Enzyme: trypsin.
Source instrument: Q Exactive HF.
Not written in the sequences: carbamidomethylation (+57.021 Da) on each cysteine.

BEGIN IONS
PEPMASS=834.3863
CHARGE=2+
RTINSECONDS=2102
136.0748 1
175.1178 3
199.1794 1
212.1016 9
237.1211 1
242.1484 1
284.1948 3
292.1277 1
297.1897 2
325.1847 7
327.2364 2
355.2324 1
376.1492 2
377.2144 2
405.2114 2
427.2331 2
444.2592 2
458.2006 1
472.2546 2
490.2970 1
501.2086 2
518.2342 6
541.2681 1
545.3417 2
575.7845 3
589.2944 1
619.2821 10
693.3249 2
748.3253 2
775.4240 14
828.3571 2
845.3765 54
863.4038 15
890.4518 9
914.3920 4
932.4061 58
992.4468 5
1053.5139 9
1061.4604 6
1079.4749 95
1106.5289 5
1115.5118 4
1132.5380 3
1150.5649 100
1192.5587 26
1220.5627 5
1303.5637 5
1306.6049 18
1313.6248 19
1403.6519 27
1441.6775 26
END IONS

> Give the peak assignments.
175.1178,y1
518.2342,y4
619.2821,y5
748.3253,y6
845.3765,y7
932.4061,y8
1079.4749,y9
1192.5587,y10
1306.6049,y11
1403.6519,y12
589.2944,b5
501.2086,y4-NH3
828.3571,y7-NH3
914.3920,y8-H2O
1061.4604,y9-H2O
693.3249,y12-H2O^2
458.2006,b4-H2O
237.1211,a2
212.1016,int PN
325.1847,int PNI
472.2546,int PNIF
136.0748,imm. Y

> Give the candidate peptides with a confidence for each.
YTPNIFSPETPMDR - secure

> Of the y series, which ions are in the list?
y1, y4, y5, y6, y7, y8, y9, y10, y11 and y12.

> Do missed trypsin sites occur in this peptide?
No.